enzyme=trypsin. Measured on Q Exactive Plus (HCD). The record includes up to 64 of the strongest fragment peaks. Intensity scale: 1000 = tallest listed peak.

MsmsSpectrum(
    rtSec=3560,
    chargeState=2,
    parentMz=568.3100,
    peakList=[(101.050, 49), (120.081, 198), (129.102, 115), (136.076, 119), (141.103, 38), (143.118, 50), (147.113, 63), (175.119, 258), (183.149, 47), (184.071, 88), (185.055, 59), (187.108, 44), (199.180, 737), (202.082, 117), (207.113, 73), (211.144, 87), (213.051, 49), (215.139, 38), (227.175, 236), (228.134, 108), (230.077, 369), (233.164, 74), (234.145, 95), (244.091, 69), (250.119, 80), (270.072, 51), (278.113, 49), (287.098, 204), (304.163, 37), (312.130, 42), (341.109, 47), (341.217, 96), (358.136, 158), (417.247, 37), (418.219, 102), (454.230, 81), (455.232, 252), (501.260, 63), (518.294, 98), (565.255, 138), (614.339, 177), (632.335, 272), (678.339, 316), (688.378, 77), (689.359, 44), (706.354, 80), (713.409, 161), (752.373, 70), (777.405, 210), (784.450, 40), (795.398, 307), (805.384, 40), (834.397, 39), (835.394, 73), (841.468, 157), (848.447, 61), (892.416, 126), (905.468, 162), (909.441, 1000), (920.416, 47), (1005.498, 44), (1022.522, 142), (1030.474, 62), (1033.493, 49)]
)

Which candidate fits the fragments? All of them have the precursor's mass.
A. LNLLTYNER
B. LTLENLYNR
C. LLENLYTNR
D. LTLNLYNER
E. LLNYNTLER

LLNYNTLER, choice E. A count of matched b and y ions gives 6 for A, 3 for B, 5 for C, 4 for D and 11 for E.

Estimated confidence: 0.99
Peak labels:
* 909.44 = y7
* 199.18 = a2
* 795.40 = y6
* 632.34 = y5
* 175.12 = y1
* 455.23 = y7++
* 227.18 = b2
* 1022.52 = y8
* 892.42 = y7-NH3
* 136.08 = Y immonium
* 228.13 = internal LN
* 518.29 = y4
* 341.22 = b3
* 250.12 = internal NY-CO
* 501.26 = y4-NH3
* 278.11 = internal NY
* 1005.50 = y8-NH3
* 215.14 = internal TL
* 417.25 = y3
* 304.16 = y2